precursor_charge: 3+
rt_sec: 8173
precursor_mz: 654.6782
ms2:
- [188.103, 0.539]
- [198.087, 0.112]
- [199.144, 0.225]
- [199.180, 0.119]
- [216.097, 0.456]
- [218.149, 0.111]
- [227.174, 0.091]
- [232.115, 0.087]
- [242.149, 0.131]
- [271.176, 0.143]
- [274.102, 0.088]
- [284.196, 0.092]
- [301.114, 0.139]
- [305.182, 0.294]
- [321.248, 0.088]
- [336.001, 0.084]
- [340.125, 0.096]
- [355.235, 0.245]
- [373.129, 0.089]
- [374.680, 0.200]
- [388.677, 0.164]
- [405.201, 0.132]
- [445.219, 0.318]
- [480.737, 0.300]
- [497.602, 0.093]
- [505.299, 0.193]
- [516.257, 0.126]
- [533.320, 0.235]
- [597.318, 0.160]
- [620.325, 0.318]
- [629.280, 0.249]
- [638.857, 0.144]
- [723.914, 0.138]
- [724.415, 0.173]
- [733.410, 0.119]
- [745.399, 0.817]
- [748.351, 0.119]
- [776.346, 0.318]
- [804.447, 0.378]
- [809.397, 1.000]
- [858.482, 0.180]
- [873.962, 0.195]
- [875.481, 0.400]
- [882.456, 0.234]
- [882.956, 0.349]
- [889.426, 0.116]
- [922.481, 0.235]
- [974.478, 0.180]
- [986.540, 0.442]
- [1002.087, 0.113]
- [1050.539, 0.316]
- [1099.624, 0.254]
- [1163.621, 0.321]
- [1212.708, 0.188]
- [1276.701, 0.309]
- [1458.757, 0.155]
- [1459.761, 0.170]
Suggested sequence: NTGDGAGILIQIPDKFM[+15.9949]R 90%
Chemical formula: C85H140N24O27S; Calculated monoisotopic mass: 1961.0040 Da; Error: +4.4 ppm; Share of listed intensity explained: 54%; Backbone bonds with an ion: 8 of 17; Observed mass: 1961.013 Da
Peak assignments: 597.318 y4 | 809.397 y6 +PD | 405.201 y6++ | 922.481 y7 +I | 1050.539 y8 +Q | 1163.621 y9 +I | 1276.701 y10 +L | 638.857 y10++ | 723.914 y12++ +GI | 873.962 y16++ | 216.097 b2 +NT | 533.320 y4-CH4SO | 745.399 y6-CH4SO | 858.482 y7-CH4SO | 986.540 y8-CH4SO | 1099.624 y9-CH4SO | 1212.708 y10-CH4SO | 198.087 b2-H2O | 188.103 a2 | 242.149 internal AGI | 274.102 internal TGD | 284.196 internal GIL | 301.114 internal GDGA | 355.235 internal LIQ | 724.415 y12++ iso1
Further peaks fit a co-eluting peptide: VVPAHHDAFLAAIDTVSAK (3+), giving 199.144 b2 | 218.149 y2 | 305.182 y3 | 505.299 y5 | 620.325 y6 | 733.410 y7 | 804.447 y8 | 875.481 y9 | 974.478 b9 | 1458.757 y14

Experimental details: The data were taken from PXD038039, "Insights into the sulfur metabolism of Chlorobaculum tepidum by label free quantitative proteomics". Sample source (organism): Chlorobaculum tepidum TLS. Proteolysis was carried out with trypsin. Spectra were acquired by HCD fragmentation.